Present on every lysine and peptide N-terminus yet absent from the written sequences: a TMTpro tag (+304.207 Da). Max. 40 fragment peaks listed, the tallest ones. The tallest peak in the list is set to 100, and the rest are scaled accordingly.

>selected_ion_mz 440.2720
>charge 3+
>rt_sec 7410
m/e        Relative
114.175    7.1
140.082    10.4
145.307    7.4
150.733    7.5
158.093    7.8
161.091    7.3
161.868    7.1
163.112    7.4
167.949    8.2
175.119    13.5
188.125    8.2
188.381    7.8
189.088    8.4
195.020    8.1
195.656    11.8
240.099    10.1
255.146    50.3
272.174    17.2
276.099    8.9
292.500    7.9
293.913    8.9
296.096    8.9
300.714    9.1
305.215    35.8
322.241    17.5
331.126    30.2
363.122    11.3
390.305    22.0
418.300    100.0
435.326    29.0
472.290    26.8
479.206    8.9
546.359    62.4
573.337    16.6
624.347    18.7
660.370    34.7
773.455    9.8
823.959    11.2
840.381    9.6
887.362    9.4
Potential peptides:
#1 LQISTSLPR, probability 99%
Modifications: only the fixed ones
Molecular formula: C52[13C]7H104N14[15N]2O17
Monoisotopic mass: 1317.7941 Da
Precursor error: +0.1 ppm
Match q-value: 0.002
Source protein: Trafficking protein particle complex subunit 9 (Trappc9, Q3U0M1)
Location: 697-705
Identified fragments: 158.093 = y1-NH3, 161.091 = int. ST-CO, 175.119 = y1, 189.088 = int. ST, 255.146 = y2-NH3, 272.174 = y2, 305.215 = cleaved tag, 390.305 = a1, 418.300 = b1, 472.290 = y4, 546.359 = b2, 573.337 = y5, 660.370 = y6, 773.455 = y7

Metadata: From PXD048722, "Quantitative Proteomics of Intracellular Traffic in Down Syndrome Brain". Sample from Mus musculus. Recorded for this sample: strain: Ts65Dn x B6C3F1 offspring; material: cerebral cortex synaptic fraction; extract: Triton-insoluble synaptic fraction. The protein sample was treated with trypsin for digestion. The data come from Orbitrap Fusion.